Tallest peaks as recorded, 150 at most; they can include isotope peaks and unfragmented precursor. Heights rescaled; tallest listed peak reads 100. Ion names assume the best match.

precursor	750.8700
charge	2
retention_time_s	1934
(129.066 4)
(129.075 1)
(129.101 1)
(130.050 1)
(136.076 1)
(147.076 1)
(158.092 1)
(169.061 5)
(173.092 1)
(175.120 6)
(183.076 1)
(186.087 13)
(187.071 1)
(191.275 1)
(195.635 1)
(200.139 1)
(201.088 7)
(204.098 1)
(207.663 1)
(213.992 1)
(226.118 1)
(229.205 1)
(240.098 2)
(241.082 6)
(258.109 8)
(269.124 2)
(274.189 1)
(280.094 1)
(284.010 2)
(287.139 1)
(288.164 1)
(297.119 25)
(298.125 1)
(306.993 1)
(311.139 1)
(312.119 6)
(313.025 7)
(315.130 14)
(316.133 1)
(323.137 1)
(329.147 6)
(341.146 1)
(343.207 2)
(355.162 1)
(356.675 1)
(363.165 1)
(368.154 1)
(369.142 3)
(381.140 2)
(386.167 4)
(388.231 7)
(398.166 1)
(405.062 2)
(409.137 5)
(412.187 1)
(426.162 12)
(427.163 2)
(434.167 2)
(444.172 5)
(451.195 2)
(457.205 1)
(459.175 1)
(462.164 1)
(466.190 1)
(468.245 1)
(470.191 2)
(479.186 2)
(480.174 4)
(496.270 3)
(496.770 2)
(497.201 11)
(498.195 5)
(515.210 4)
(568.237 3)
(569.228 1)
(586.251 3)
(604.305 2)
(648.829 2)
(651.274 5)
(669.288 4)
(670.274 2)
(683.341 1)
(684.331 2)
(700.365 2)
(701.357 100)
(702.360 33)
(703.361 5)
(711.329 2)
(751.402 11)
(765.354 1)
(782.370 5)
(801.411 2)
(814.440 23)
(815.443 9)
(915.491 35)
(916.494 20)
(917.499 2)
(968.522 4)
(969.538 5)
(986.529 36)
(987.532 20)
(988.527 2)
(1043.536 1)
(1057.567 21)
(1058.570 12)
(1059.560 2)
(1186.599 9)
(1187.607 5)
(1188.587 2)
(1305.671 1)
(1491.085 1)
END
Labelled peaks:
ion	m/z
y1 +R	175.120
y2 +V	274.189
y4 +GG	388.231
y6 +SE	604.305
y7 +P	701.357
y8 +L	814.440
y9 +T	915.491
y10 +A	986.529
y11 +A	1057.567
y12 +E	1186.599
b2 +EG	187.071
b3 +Q	315.130
b4 +E	444.172
b5 +A	515.210
b6 +A	586.251
y1-NH3	158.092
y7-H2O	683.341
y7-NH3	684.331
y10-H2O	968.522
y13-H2O++	648.829
b2-H2O	169.061
b3-H2O	297.119
b4-H2O	426.162
b5-H2O	497.201
b6-H2O	568.237
b6-NH3	569.228
b7-H2O	669.288
b7-NH3	670.274
b8-H2O	782.370
a3	287.139
AT internal	173.092
EA-H2O internal	183.076
GQ internal	186.087
EA internal	201.088
QE-H2O internal	240.098
QE internal	258.109
QEA internal	329.147
GQEA internal	386.167
b3-H2O isotope	298.125
b3 isotope	316.133
b4-H2O isotope	427.163
y7 isotope	702.360
y7 2nd isotope	703.361
y8 isotope	815.443
y9 isotope	916.494
y9 2nd isotope	917.499
y10 isotope	987.532
y10 2nd isotope	988.527
y11 isotope	1058.570
y12 isotope	1187.607
Shortlist:
1) EGQEAATLPSEGGVR (98%)
PTMs: none | Formula: C61H101N19O25 | Calculated mass: 1499.7216 Da | Bonds covered: 11 of 14 | Species: Homo sapiens | Precursor neutral mass: 1499.725 Da | Residues whose order the peaks leave open: E1-G2, S10-E11

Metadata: Sample source (organism): Homo sapiens. The fragments were produced by HCD.